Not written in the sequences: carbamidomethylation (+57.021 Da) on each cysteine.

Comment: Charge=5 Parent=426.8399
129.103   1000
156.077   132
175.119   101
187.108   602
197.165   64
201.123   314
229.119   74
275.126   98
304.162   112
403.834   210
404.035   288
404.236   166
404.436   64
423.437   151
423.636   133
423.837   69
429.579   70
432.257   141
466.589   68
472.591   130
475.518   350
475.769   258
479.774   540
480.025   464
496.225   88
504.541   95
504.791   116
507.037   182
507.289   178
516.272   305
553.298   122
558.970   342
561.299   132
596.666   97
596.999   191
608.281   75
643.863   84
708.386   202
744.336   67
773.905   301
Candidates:
  DVKIKMENERVKVEKER, probability 0.99
Elemental formula: C90H160N28O29S; Calculated monoisotopic mass: 2129.1627 Da; Mass error: +0.2 ppm; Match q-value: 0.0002; Source protein: Uncharacterized protein LOC113496134 (LOC113496134, A0A7E5VRY9); Neutral mass: 2129.163 Da; Residues whose order the peaks leave open: V2-K3, N8-V13
Peak assignments: 175.119 (y1), 187.108 (a2), 304.162 (y2), 403.834 (y16^5), 404.035 (y16^5 13C), 404.236 (y16^5 13C2), 404.436 (y16^5 13C3), 423.437 (precursor-NH3^5), 423.636 (precursor-NH3^5 13C), 423.837 (precursor-NH3^5 13C2), 429.579 (y10+++), 432.257 (y3), 472.591 (y11+++), 516.272 (y12+++), 558.970 (y13+++), 561.299 (y4), 596.666 (y14+++), 596.999 (y14+++ 13C), 643.863 (y10++), 708.386 (y11++), 773.905 (y12++)

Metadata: The sample comes from Trichoplusia ni. Experimental condition: strain: High Five cells; material: purified recombinant human UBR4/KCMF1/CALM1 complex with copurified insect proteins; extract: HisTrap affinity and size-exclusion purification. The proteins underwent Asp-N digestion. Tandem mass spectra were obtained on Orbitrap Exploris 480 by means of HCD fragmentation.